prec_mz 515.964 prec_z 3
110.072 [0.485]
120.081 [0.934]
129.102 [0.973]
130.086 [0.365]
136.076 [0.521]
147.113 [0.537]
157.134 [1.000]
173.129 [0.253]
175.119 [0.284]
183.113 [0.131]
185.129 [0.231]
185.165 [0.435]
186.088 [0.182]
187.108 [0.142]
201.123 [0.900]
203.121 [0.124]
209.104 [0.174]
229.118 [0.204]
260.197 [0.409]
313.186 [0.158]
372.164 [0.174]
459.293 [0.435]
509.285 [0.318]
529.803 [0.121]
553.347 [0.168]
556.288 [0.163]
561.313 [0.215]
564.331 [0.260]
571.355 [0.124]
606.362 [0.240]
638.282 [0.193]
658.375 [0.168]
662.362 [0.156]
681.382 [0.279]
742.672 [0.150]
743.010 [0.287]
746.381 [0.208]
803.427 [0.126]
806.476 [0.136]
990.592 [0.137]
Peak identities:
  147.113 y1
  459.293 y4
  606.362 y5
  806.476 y7
  990.592 y9
  564.331 y10 2+
  681.382 y12 2+
  185.129 b2
  556.288 b5
  129.102 y1-H2O
  130.086 y1-NH3
  157.134 a2
  173.129 int. TV-CO
  183.113 int. TV-H2O
  201.123 int. TV
  209.104 int. AH
  313.186 int. PSK
  372.164 int. YAH
  110.072 Imm-H
  120.081 Imm-F
  136.076 Imm-Y
Likeliest peptide: AIYAHALTVFPSKK
Confidence: almost certain
Modifications: none | Formula: C74H116N18O18 | Theoretical neutral mass: 1544.8715 Da | Bonds covered: 7 of 13 | Residues the ladder does not order: A1-I2, Y3-A4, A6-L7, T8-V9, P11-K13

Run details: organism=Nematostella vectensis. Proteins were digested with trypsin. Instrument used: Q Exactive. Fragmentation used: HCD.